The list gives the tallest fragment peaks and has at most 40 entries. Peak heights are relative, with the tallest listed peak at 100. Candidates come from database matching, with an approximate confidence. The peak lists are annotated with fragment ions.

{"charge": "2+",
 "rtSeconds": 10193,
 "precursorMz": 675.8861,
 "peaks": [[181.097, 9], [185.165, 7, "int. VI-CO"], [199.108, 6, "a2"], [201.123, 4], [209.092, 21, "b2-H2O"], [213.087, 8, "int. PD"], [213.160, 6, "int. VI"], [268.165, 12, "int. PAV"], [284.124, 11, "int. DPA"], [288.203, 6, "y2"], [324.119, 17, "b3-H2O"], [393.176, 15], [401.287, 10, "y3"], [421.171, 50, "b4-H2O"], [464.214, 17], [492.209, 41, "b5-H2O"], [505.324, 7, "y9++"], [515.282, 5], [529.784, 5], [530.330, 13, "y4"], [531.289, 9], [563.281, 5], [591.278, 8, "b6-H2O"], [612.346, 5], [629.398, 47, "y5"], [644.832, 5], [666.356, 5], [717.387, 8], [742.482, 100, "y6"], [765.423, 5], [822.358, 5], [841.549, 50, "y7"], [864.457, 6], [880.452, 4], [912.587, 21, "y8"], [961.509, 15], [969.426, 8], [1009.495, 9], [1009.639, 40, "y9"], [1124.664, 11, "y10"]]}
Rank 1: EPDPAVIVELLR (confident, 99%)
Formula: C61H103N15O19
Precursor error: +1.6 ppm
Backbone bonds with an ion: 9 of 11
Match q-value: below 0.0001
Taxon: Chlorobaculum tepidum
Order not shown by the fragments: E1-P2, L11-R12

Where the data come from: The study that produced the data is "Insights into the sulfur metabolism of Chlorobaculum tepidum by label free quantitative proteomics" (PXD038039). Organism of origin: Chlorobaculum tepidum TLS. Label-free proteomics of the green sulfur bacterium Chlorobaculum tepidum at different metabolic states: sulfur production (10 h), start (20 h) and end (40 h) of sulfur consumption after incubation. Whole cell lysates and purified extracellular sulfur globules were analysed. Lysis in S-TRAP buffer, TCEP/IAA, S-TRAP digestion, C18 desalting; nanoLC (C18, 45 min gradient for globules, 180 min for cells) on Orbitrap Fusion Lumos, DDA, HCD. Sample conditions: material: whole cell lysate; time: 20 hours post incubation. Digested with trypsin. How were the ions fragmented? By HCD.